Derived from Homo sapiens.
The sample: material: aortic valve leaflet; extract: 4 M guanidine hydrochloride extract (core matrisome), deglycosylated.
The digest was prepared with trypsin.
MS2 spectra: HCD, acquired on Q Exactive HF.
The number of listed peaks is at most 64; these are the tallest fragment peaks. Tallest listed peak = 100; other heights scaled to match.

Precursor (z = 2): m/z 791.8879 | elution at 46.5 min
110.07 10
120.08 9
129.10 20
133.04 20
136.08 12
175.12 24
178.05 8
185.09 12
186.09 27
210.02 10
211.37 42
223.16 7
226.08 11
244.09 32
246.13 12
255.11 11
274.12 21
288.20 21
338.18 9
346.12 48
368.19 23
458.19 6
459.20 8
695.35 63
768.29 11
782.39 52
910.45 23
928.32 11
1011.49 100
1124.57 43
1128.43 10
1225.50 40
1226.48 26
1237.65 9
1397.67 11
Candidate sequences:
1) GQC(+57.02)LITQSPPYYR (0.99)
Elemental formula: C70H107N19O21S | Theoretical neutral mass: 1581.7610 Da | Bonds covered: 9 of 12 | From protein: Factor VII-activating protease (HABP2, Q14520) | Protein positions: 123-135 | Organism: Homo sapiens | Stretches of unproven order: G1-Q2, P9-Y11
Peak labels: 133.04: Imm-C(cam), 136.08: Imm-Y, 175.12: y1, 185.09: internal SP, 186.09: b2, 246.13: internal C(+57.02)L-28, 274.12: internal C(+57.02)L, 338.18: y2, 346.12: b3, 459.20: b4, 695.35: y5, 782.39: y6, 910.45: y7, 1011.49: y8, 1124.57: y9, 1237.65: y10, 1397.67: y11